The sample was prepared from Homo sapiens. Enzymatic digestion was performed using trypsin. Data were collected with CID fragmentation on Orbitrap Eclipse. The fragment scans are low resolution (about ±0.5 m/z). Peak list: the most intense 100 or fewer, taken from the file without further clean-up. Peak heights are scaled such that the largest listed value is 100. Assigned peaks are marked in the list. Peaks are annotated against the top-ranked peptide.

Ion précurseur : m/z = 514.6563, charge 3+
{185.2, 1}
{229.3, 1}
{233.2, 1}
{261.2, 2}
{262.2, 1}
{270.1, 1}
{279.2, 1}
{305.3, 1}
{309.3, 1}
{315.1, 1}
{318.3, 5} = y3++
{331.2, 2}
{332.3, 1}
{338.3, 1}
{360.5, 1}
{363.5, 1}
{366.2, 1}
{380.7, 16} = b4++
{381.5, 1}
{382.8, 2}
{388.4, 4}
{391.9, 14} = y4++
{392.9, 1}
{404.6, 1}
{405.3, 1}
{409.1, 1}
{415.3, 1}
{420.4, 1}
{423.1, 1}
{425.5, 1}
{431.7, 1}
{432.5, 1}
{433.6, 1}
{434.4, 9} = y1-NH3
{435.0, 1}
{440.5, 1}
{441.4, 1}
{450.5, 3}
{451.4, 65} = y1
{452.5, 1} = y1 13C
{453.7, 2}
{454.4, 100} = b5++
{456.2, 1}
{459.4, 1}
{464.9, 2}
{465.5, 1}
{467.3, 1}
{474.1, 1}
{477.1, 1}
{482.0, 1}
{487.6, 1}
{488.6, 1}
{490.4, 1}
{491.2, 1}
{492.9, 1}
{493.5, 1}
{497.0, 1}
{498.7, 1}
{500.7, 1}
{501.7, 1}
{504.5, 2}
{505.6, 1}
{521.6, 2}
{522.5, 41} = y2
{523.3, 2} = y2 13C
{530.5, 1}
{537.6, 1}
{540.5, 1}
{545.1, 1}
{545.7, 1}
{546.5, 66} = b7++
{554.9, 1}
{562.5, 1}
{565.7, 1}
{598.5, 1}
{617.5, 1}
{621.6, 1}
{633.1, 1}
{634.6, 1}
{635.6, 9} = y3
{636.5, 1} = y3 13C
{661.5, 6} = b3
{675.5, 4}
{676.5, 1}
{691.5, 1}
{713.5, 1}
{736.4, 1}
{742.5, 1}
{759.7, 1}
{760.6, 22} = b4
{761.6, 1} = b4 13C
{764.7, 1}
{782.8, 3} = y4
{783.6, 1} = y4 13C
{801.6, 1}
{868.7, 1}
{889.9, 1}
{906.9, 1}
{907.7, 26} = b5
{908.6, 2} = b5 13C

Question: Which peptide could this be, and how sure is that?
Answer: (+304.21)-QEVVFLAK(+304.21)
Estimated confidence: 99%